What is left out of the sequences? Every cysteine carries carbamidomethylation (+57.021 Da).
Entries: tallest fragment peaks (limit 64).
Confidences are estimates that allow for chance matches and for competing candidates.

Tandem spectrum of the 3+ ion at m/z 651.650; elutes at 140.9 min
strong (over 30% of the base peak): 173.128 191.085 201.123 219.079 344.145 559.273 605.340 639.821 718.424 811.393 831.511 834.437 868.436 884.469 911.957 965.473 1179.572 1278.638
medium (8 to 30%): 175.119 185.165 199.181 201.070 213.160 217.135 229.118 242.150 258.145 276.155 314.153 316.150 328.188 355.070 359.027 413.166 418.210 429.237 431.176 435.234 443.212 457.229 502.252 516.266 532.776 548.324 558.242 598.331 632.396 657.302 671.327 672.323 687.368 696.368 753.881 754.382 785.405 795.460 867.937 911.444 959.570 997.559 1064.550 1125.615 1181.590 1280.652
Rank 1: MSLDDIVDVMFKGPEEK, 99%
Chemical formula: C85H137N19O29S2
Calculated monoisotopic mass: 1951.9271 Da
Explained intensity: 62%
Bonds covered: 14 of 16
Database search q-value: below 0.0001
Taxon: Aquifex aeolicus
Precursor neutral mass: 1951.928 Da
Peak assignments: 173.128: internal SL-CO; 185.165: internal IV-CO; 191.085: a2; 201.070: b2-H2O; 201.123: internal SL; 213.160: internal IV; 219.079: b2; 229.118: internal LD; 258.145: y2-H2O; 276.155: y2; 314.153: b3-H2O; 316.150: internal SLD; 328.188: internal DIV; 344.145: internal LDD; 413.166: internal GPEE; 431.176: internal SLDD; 443.212: internal DDIV; 457.229: internal LDDI; 502.252: y4; 532.776: y9^2; 559.273: y5; 639.821: y11^2; 687.368: y6; 696.368: y12^2; 753.881: y13^2; 754.382: y13^2 13C; 811.393: y14^2; 834.437: y7; 867.937: y15^2; 868.436: y15^2 13C; 911.444: y16^2; 965.473: y8; 1064.550: y9; 1179.572: y10; 1278.638: y11

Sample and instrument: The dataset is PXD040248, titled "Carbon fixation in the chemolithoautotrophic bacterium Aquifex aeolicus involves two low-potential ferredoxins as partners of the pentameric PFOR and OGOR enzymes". organism=Aquifex aeolicus. The sample: strain: VF5; material: cells; medium: SME mineral medium with H2/CO2 and thiosulfate; time: late exponential phase; extract: soluble fraction. enzyme=trypsin. Fragmentation by HCD; spectra measured on Q Exactive.